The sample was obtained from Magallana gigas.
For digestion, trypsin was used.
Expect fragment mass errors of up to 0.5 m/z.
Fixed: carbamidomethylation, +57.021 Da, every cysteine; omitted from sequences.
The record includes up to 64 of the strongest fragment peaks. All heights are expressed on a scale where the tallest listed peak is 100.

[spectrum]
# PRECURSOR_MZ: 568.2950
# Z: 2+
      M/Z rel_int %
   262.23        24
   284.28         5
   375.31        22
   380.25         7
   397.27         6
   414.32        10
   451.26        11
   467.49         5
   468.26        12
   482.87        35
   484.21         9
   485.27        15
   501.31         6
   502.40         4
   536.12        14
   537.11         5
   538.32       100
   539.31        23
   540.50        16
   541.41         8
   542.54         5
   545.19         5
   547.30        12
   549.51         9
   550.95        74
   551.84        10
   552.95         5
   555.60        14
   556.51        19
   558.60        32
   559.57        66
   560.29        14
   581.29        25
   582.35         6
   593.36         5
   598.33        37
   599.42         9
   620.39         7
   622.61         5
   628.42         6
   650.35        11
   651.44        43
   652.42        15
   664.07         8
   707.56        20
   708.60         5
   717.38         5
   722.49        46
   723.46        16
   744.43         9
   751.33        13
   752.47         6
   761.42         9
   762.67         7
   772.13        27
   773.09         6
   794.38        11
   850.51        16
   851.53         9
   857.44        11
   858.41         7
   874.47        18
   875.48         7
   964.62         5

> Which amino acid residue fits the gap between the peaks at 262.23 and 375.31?
With a residue mass of 113.08, leucine or isoleucine (L/I) matches the gap of 113.08.

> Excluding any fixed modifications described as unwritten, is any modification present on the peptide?
No, nothing to report.

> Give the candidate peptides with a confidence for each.
* GNNQAIYISR (almost certain, 99%)

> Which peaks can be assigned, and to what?
262.23 y2; 375.31 y3; 397.27 b4-17; 414.32 b4; 468.26 b5-17; 482.87 y8(2+); 485.27 b5; 538.32 y4; 539.31 y4 13C; 559.57 precursor-18(2+); 581.29 b6-17; 582.35 b6-17 13C; 598.33 b6; 599.42 b6 13C; 651.44 y5; 652.42 y5 13C; 722.49 y6; 723.46 y6 13C; 744.43 b7-17; 761.42 b7; 850.51 y7; 851.53 y7 13C; 857.44 b8-17; 858.41 b8-17 13C; 874.47 b8; 875.48 b8 13C; 964.62 y8